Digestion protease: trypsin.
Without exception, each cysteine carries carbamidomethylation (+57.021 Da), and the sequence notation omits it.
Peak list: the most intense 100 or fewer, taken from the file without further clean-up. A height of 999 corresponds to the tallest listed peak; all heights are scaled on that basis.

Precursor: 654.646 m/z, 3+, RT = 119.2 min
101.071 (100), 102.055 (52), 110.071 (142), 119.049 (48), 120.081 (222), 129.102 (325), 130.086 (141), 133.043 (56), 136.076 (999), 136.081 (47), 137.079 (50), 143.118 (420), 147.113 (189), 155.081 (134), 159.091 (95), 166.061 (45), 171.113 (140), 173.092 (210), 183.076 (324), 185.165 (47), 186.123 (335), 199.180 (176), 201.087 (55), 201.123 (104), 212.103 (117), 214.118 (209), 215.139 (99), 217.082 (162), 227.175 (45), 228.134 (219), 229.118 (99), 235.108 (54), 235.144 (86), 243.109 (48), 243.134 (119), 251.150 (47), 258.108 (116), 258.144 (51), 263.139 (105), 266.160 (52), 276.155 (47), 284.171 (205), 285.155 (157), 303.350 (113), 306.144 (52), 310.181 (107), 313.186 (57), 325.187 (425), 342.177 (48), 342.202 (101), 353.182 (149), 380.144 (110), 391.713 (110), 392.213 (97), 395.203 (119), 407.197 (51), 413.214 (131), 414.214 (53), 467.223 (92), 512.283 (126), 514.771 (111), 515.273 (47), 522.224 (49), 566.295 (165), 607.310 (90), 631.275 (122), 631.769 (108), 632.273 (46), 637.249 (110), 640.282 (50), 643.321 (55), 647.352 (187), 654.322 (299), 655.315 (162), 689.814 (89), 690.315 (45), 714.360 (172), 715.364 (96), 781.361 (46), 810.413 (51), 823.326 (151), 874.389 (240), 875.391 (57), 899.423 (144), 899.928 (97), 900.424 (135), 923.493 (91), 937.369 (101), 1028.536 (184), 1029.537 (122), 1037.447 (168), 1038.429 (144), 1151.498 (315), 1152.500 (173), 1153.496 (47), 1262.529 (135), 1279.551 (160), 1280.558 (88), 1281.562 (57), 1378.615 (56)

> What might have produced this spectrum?
EAGINVVQNYCAMVEHK (near certain)

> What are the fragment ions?
136.076 -> immonium Y, 143.118 -> internal GI-CO, 186.123 -> internal NV-CO, 129.102 -> y1-H2O, 183.076 -> b2-H2O, 1151.498 -> y9, 874.389 -> y7, 228.134 -> internal IN, 173.092 -> a2, 214.118 -> internal NV, 284.171 -> y2, 147.113 -> y1, 1152.500 -> y9+i, 714.360 -> y6, 1037.447 -> y8, 566.295 -> b6-H2O, 1279.551 -> y10, 285.155 -> internal GIN, 353.182 -> b4-H2O, 110.071 -> immonium H, 130.086 -> y1-NH3, 171.113 -> internal GI, 1262.529 -> y10-NH3, 413.214 -> y3, 512.283 -> y4, 631.275 -> y10-H2O²⁺, 395.203 -> y3-H2O, 258.108 -> b3, 631.769 -> y10-NH3²⁺, 201.123 -> internal VE-CO, 101.071 -> immonium Q, 229.118 -> internal VE, 715.364 -> y6+i, 467.223 -> b5-H2O, 689.814 -> y11²⁺, 1280.558 -> y10+i, 875.391 -> y7+i, 1281.562 -> y10+2i, 313.186 -> internal NVV, 133.043 -> immonium C(cam), 1378.615 -> y11, 201.087 -> b2, 643.321 -> y5, 414.214 -> y3+i, 102.055 -> a1, 266.160 -> y2-H2O, 137.079 -> immonium Y+i, 640.282 -> y10²⁺, 342.177 -> internal VQN, 243.109 -> internal QN, 1153.496 -> y9+2i, 632.273 -> y10-NH3²⁺+i, 690.315 -> y11²⁺+i
Probable co-eluting peptide: YPIEHGIITNWDDMEK, charge 3, m/z 654.31; its peaks: 276.155 -> y2, 407.197 -> y3, 522.224 -> y4, 637.249 -> y5, 810.413 -> b7, 823.326 -> y6, 923.493 -> b8, 937.369 -> y7